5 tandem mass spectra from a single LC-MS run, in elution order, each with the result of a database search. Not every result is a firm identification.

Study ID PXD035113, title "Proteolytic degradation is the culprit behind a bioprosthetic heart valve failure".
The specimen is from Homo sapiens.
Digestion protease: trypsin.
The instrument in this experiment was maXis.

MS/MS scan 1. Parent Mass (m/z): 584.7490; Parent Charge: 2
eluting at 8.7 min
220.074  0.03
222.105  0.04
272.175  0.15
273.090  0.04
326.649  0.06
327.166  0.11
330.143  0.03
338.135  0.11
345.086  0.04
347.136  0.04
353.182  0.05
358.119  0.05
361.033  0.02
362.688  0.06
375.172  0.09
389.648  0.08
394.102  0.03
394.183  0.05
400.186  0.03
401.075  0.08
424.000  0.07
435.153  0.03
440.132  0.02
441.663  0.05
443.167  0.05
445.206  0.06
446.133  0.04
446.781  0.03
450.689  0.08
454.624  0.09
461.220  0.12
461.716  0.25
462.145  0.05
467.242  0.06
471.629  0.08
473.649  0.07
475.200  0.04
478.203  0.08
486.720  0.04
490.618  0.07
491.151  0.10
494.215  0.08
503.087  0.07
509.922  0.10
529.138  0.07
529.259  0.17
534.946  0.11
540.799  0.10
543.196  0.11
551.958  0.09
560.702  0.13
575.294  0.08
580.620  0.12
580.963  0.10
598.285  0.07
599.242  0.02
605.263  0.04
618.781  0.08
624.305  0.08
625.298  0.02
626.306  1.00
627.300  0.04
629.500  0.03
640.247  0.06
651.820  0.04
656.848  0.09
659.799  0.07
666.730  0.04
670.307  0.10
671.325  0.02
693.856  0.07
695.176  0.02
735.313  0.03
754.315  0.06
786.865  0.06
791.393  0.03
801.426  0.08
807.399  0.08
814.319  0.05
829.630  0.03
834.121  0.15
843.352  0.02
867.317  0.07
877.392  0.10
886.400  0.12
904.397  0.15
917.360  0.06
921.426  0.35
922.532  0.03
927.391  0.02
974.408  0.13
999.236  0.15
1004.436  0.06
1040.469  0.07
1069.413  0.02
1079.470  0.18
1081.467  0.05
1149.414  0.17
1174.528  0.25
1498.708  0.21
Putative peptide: SC[Carbamidomethyl]D[Dehydrated]TPPPC[Carbamidomethyl]PR
Match confidence: tentative, 55%
Could also be: SC[Carbamidomethyl]DT[Dehydrated]PPPC[Carbamidomethyl]PR, speculative, 30%; something else, speculative, 15%
The site of the modification is ambiguous.
Matched peaks (best match):
220.074 → a2
272.175 → y2
345.086 → b3
446.133 → b4
461.220 → y8++
529.259 → y4
543.196 → b5
626.306 → y5
640.247 → b6
807.399 → y7-NH3
904.397 → y8-NH3
921.426 → y8
1081.467 → y9

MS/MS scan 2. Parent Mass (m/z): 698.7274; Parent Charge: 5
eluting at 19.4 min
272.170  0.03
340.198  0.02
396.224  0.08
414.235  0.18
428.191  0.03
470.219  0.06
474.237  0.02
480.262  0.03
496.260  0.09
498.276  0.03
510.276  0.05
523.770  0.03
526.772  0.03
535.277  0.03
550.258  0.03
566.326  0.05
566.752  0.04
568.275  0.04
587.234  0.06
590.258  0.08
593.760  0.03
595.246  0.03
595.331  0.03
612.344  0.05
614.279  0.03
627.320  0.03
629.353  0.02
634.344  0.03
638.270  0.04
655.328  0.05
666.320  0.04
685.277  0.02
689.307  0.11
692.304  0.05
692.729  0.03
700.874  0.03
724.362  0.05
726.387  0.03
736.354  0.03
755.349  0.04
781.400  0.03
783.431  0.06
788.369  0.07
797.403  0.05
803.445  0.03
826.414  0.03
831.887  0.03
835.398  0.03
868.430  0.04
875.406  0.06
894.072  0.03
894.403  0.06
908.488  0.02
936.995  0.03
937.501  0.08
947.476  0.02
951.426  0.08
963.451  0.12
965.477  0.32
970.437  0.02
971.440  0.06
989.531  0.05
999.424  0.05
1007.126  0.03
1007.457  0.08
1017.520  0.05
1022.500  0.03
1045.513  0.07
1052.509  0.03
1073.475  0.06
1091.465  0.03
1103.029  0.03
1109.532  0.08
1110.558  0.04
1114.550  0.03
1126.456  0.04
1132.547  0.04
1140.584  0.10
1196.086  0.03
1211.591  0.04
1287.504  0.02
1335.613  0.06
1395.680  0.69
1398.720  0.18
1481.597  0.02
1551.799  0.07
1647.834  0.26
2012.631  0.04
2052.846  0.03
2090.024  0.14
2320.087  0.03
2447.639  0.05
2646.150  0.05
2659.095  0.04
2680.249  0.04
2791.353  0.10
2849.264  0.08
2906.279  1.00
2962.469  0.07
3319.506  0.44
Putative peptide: AVGDKLPEC[Carbamidomethyl]EADDGC[Carbamidomethyl]PKPPEIAH[Carbamidomethyl]GYVEHSVR
Match confidence: fair, 70%
Could also be: something else, speculative, 30%
Matched peaks:
414.235 → int(GDKL)
480.262 → y4-H2O
498.276 → y4
550.258 → b10++
566.326 → b6-H2O
627.320 → y5
726.387 → y6
894.072 → y23+++
894.403 → y23+++ iso1
936.995 → y16++
970.437 → b18++
1007.126 → y26+++
1007.457 → y26+++ iso1
1045.513 → y18++
1103.029 → y19++
1211.591 → y10
1647.834 → y14
2090.024 → y18
2320.087 → y20
2906.279 → y25
3319.506 → y29

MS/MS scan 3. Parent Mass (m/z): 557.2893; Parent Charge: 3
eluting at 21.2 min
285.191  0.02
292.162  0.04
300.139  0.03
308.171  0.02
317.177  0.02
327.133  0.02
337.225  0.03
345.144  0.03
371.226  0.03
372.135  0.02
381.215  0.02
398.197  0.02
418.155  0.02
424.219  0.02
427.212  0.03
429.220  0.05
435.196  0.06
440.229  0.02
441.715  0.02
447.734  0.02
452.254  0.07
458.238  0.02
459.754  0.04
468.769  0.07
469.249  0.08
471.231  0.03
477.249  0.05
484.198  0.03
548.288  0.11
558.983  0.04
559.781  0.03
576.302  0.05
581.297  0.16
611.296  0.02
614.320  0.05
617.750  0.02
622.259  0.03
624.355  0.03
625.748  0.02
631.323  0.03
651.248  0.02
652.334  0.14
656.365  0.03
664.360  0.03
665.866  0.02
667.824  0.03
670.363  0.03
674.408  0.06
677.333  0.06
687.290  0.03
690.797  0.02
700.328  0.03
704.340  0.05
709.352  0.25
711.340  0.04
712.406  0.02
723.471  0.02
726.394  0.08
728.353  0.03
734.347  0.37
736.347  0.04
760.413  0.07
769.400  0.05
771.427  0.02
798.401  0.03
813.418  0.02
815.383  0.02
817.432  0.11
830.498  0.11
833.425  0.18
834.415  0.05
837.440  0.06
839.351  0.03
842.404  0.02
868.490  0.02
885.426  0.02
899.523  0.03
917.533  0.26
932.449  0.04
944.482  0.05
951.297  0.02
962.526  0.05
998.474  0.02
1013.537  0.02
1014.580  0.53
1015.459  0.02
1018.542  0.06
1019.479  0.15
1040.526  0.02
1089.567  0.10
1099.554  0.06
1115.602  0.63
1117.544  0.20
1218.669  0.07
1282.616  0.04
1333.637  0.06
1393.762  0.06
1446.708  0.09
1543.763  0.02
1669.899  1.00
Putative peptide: no confident match

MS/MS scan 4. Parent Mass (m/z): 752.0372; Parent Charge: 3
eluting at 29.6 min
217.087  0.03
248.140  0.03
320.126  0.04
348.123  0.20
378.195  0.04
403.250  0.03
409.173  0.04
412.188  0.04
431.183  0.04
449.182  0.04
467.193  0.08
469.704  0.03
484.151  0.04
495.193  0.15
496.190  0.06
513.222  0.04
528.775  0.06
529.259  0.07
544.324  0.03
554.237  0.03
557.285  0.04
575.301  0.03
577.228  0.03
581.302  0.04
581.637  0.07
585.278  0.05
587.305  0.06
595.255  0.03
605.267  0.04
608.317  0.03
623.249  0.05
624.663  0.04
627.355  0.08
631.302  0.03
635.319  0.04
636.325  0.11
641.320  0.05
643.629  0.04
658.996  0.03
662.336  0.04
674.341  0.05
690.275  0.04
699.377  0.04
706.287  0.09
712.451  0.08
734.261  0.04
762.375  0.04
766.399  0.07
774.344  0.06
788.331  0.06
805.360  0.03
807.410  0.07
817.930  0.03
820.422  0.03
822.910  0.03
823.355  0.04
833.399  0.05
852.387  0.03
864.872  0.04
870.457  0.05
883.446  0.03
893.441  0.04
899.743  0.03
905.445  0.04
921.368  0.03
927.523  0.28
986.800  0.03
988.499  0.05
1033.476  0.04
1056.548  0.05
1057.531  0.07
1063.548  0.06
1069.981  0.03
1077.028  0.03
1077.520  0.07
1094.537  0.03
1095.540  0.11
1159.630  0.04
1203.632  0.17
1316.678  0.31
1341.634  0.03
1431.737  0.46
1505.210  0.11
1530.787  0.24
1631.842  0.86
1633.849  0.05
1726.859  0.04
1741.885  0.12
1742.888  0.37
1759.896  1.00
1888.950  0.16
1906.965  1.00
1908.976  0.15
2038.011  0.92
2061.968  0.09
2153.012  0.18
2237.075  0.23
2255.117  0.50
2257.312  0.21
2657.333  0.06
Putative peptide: no confident match

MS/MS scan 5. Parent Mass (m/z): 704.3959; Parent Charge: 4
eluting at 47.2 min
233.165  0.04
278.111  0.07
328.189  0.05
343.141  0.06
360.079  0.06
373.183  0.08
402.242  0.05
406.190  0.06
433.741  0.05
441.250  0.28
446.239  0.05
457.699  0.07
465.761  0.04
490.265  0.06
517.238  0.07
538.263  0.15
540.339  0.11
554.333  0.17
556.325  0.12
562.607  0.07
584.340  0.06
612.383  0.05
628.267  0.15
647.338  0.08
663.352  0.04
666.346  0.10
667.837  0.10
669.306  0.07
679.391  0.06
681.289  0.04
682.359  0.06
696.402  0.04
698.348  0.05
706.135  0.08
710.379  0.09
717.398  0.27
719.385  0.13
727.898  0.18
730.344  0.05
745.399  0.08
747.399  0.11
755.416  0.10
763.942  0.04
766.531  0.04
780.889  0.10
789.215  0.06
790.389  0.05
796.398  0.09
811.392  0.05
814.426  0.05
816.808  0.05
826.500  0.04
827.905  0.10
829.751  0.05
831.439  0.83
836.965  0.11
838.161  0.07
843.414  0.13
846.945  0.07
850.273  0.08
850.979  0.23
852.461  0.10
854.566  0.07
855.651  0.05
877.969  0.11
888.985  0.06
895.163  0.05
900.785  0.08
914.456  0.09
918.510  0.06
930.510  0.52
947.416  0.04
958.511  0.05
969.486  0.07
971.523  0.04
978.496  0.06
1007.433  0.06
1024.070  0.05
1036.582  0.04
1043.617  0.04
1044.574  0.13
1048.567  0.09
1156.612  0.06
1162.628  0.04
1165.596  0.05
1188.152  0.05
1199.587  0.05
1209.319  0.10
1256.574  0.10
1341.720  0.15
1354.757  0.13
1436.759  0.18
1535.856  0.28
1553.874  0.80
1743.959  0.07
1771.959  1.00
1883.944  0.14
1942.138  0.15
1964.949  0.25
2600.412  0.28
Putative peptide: IVDLVK[Carbamidomethyl]ELDRDTVFALVNYIFFK
Match confidence: speculative, 10%
Could also be: IVDLVKE[Carbamidomethyl]LDRDTVFALVNYIFFK, speculative, 10%; IVDLVKELD[Carbamidomethyl]RDTVFALVNYIFFK, speculative, 10%; IVDLVKELDRD[Carbamidomethyl]TVFALVNYIFFK, speculative, 5%; something else, fair, 65%
The site of the modification is ambiguous.
Matched peaks (best match):
328.189 → b3
373.183 → int(RDT)
441.250 → y3
465.761 → y7++
490.265 → int(LVNY)
538.263 → int(NYIF)
540.339 → b5
554.333 → y4
717.398 → y5
719.385 → b12-NH3++
727.898 → b12++
814.426 → y6-NH3
831.439 → y6
850.979 → b14++
877.969 → b15-NH3++
930.510 → y7
1436.759 → b12-H2O
1535.856 → b13-H2O
1553.874 → b13
1743.959 → a15
1771.959 → b15